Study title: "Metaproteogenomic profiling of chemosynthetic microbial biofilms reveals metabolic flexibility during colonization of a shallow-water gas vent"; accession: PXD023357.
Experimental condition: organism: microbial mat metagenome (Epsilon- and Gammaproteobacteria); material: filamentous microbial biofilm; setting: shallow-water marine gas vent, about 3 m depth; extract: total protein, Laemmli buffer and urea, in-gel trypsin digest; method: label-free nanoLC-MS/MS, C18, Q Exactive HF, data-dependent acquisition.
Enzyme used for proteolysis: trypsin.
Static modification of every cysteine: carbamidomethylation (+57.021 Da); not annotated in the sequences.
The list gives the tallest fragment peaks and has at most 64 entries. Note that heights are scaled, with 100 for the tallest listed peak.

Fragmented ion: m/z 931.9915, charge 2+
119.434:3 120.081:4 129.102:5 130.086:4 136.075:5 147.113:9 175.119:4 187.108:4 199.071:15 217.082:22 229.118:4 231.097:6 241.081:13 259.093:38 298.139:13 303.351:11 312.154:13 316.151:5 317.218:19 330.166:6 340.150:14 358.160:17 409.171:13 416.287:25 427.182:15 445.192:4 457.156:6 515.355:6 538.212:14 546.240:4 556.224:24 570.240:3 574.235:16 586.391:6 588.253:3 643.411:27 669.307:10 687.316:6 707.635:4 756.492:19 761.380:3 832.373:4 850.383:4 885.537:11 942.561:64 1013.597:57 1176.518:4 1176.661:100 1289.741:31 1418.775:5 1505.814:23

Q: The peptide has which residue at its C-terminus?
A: Lysine, i.e. K.

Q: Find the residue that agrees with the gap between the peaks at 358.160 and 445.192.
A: The residue matching the gap of 87.032 is serine (S), residue mass 87.032.

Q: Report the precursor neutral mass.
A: 1861.968 Da, the result of (m/z minus 1.00728) times 2.

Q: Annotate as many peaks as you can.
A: y(1) +K 147.113; y(3) +GL 317.218; y(4) +V 416.287; y(5) +V 515.355; y(6) +A 586.391; y(7) +G 643.411; y(8) +I 756.492; y(9) +E 885.537; y(10) +G 942.561; y(11) +A 1013.597; y(12) +Y 1176.661; y(13) +I 1289.741; y(14) +E 1418.775; y(15) +S 1505.814; b(2) +EE 259.093; b(3) +V 358.160; b(4) +S 445.192; b(5) +E 574.235; b(6) +I 687.316; b(7) +Y 850.383; y(1)-H2O 129.102; y(1)-NH3 130.086; b(2)-H2O 241.081; b(3)-H2O 340.150; b(4)-H2O 427.182; b(5)-H2O 556.224; b(6)-H2O 669.307; b(7)-H2O 832.373; a(2) 231.097; a(3) 330.166; a(5) 546.240; int(VS) 187.108; int(SE-H2O) 199.071; int(SE) 217.082; int(EV) 229.118; int(EVS-H2O) 298.139; int(EVS) 316.151; imm. Y 136.075

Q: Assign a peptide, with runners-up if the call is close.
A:
- EEVSEIYAGEIGAVVGLK	99%

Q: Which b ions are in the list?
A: b2, b3, b4, b5, b6 and b7.

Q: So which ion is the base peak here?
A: Ion: y(12). m/z: 1176.661. Corresponds to the last 12 residues (YAGEIGAVVGLK), charge 1+.

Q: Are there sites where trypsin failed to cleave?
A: The peptide contains none.

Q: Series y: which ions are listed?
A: y1, y3, y4, y5, y6, y7, y8, y9, y10, y11, y12, y13, y14 and y15.